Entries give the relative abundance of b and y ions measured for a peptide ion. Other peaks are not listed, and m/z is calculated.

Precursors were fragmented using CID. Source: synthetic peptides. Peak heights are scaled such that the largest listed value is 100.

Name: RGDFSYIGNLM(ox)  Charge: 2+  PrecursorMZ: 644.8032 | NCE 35
(279.1373;47) y2+
(329.1568;5) b3+
(393.1802;11) y3+
(420.2060;4) b7++
(450.2017;81) y4+
(476.2252;12) b4+
(505.7382;9) b9++
(563.2573;100) b5+
(726.3206;61) b6+
(813.3811;5) y7+
(839.4046;91) b7+
(896.4261;11) b8+
(1010.4690;21) b9+
(1123.5531;25) b10+

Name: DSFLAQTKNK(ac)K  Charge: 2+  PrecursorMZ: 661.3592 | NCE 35
(317.2183;3) y2+
(350.1347;6) b3+
(430.2534;3) y7++
(431.2613;10) y3+
(463.2187;3) b4+
(486.7955;14) y8++
(534.2559;5) b5+
(559.3562;5) y4+
(560.3297;10) y9++
(588.3064;2) b10++
(603.8457;100) y10++
(763.3621;2) b7+
(788.4625;14) y6+
(859.4996;30) y7+
(891.4570;1) b8+
(972.5837;12) y8+
(1005.5000;2) b9+
(1175.6055;5) b10+

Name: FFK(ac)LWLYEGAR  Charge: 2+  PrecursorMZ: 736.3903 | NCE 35
(295.1441;4) b2+
(303.1775;11) y3+
(432.2201;19) y4+
(447.7271;3) y7++
(465.2496;74) b3+
(520.7838;1) b7++
(578.3337;36) b4+
(589.3218;37) y9++
(595.2834;53) y5+
(649.3344;2) b10++
(662.8561;6) y10++
(708.3675;65) y6+
(764.4130;23) b5+
(877.4971;36) b6+
(894.4468;100) y7+
(1007.5309;66) y8+
(1040.5604;14) b7+
(1169.6030;15) b8+
(1177.6365;20) y9+
(1226.6245;1) b9+
(1297.6616;9) b10+
(1324.7048;3) y10+

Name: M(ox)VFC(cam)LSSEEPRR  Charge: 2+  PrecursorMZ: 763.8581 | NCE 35
(394.1795;12) b3+
(428.2728;100) y3+
(557.3154;53) y4+
(567.2720;6) y9++
(640.8062;24) y10++
(667.2942;12) b5+
(686.3580;24) y5+
(690.3405;24) y11++
(860.4221;12) y7+
(970.4009;12) b8+
(1099.4435;18) b9+
(1352.5973;12) b11+